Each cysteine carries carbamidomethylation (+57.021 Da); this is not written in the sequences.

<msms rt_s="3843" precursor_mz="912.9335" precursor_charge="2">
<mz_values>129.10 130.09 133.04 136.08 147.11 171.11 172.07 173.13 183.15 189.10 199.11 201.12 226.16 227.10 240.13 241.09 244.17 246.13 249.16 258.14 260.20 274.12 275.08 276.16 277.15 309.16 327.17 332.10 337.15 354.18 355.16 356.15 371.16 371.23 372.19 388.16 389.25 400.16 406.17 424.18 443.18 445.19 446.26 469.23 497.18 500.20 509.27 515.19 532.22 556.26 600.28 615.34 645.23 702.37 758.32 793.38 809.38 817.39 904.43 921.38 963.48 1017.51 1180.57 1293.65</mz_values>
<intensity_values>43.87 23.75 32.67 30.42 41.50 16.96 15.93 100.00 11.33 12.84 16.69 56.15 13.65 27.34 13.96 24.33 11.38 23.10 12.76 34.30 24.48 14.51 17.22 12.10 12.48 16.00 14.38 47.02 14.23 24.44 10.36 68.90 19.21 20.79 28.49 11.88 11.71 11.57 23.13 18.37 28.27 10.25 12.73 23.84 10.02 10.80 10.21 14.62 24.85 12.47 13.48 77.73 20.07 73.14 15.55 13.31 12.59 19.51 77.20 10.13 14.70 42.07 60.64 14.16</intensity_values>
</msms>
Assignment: SLGNCIYISDSPEEIK, probability 90%
Mods: only the fixed ones
Mass error: -4.8 ppm
Bond coverage: 12 of 15
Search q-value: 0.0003
Organism: Treponema denticola
Observed mass: 1823.852 Da
Fragment assignments: y1-H2O at 129.10, y1-NH3 at 130.09, immonium C(cam) at 133.04, immonium Y at 136.08, y1 at 147.11, int LG at 171.11, int GN at 172.07, a2 at 173.13, int PE-CO at 199.11, b2 at 201.12, int PE at 227.10, b3-H2O at 240.13, int CI-CO at 246.13, int IY-CO at 249.16, b3 at 258.14, y2 at 260.20, int CI at 274.12, int NC at 275.08, int IY at 277.15, int GNC at 332.10, b4-H2O at 354.18, b4-NH3 at 355.16, int PEE at 356.15, y3-H2O at 371.23, b4 at 372.19, int NCI at 388.16, int SPEE at 443.18, int LGNC at 445.19, b5-NH3 at 515.19, b5 at 532.22, y5 at 615.34, y6 at 702.37, y7 at 817.39, y8 at 904.43, y9 at 1017.51, y10 at 1180.57, y11 at 1293.65

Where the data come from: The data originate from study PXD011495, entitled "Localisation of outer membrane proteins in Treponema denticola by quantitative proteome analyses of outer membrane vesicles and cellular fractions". The sample under study is from Treponema denticola ATCC 35405. Conditions of this sample: strain: ATCC 35405. Cleaved with trypsin. Measured on Q Exactive.